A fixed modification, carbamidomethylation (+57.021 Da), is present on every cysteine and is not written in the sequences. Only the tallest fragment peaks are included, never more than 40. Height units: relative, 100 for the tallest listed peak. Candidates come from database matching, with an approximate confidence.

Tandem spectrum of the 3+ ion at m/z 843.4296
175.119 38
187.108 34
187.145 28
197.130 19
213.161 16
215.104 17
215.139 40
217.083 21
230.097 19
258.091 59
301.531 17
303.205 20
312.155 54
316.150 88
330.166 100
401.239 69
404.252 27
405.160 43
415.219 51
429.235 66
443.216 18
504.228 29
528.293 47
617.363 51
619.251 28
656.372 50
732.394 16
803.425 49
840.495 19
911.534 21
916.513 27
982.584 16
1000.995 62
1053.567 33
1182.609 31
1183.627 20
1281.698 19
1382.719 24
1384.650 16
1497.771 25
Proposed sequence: ITDVVPCFVDTVEHIADGGVTGVK (firm, 99%)
Formula: C111H178N28O37S | Theoretical neutral mass: 2527.2628 Da | Bond coverage: 15 of 23 | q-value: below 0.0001 | Source protein: NUDIX hydrolase (OGH68_18440, A0ABY6I8D8) | Measured neutral mass: 2527.267 Da
Peaks accounted for:
y3: 303.21
y4: 404.25
y7: 617.36
y8: 732.39
y9: 803.43
y10: 916.51
y11: 1053.57
y12: 1182.61
y13: 1281.70
y14: 1382.72
y15: 1497.77
y19^2: 1001.00
b2: 215.14
b3: 330.17
b4: 429.24
b5: 528.29
b2-H2O: 197.13
b3-H2O: 312.16
a2: 187.15
a4: 401.24
internal DV-CO: 187.11
internal DV: 215.10
internal TD: 217.08
internal PC-CO: 230.10
internal PC: 258.09
internal TDV: 316.15
internal PCF: 405.16
internal TDVV: 415.22
internal VPCF: 504.23

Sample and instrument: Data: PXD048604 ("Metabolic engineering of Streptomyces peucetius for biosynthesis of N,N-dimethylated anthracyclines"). Taxon: Streptomyces peucetius subsp. caesius. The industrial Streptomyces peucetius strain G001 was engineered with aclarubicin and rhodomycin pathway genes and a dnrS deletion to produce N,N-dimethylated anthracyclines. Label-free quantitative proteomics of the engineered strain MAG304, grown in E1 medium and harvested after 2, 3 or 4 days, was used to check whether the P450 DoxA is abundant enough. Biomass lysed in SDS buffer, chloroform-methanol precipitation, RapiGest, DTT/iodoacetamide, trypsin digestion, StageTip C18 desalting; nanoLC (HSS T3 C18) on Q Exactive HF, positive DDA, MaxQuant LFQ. The peptides result from digestion with trypsin. Note that the data were acquired on Q Exactive HF with HCD fragmentation.